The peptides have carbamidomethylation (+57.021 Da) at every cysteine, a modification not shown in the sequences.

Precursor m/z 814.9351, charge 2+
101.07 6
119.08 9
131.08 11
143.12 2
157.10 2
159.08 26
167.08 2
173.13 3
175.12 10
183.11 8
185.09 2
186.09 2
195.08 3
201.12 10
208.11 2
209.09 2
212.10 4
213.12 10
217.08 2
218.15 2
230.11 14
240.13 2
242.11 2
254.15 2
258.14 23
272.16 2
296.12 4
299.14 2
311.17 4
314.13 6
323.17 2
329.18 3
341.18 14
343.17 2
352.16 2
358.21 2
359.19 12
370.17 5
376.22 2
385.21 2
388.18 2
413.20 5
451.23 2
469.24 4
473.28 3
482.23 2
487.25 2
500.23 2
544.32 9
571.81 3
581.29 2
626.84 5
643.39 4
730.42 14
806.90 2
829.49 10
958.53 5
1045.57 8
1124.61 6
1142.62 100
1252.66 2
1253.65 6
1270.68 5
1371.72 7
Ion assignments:
101.07	Imm-Q
131.08	a2
157.10	int(PS-28)
159.08	b2
167.08	int(PS-18)
173.13	int(VT-28)
175.12	y1
183.11	int(VT-18)
185.09	int(PS)
186.09	int(GQ)
201.12	int(VT)
212.10	int(TQ-18)
217.08	int(SE)
230.11	int(TQ)
240.13	b3-18
254.15	int(AVT-18)
258.14	b3
272.16	int(AVT)
296.12	int(PSE-18)
311.17	int(VTQ-18)
314.13	int(PSE)
329.18	int(VTQ)
341.18	b4-18
343.17	y3-17
359.19	b4
413.20	int(PSEV)
469.24	b5-18
473.28	y4
487.25	b5
500.23	int(PSEVS)
544.32	y5
571.81	y11^2
626.84	y12-18^2
643.39	y6
730.42	y7
829.49	y8
958.53	y9
1045.57	y10
1124.61	y11-18
1142.62	y11
1253.65	y12-17
1270.68	y12
1371.72	y13
Assignment: SAVTQPSEVSVALGQR
How sure: secure
PTMs: none | Molecular formula: C68H117N21O25 | Intensity explained: 87% | Taxon: Equus caballus | Residues whose order the peaks leave open: S1-A2, L13-Q15

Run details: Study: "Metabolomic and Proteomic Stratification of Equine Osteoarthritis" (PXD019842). The sample was prepared from Equus caballus. Synovial fluid from horses with varying osteoarthritis severity was analysed by label-free proteomics, both native and after ProteoMiner depletion. The study aims to find protein markers that stratify osteoarthritis severity. Synovial fluid treated with hyaluronidase and filtered; native or ProteoMiner-depleted; trypsin (plus Lys-C for depleted) digestion; nanoLC Q Exactive, 60, 90 or 120 min gradients. Conditions of this sample: material: synovial fluid; extract: native (no depletion). The peptides come from proteins digested with trypsin. Analysis was carried out on Q Exactive.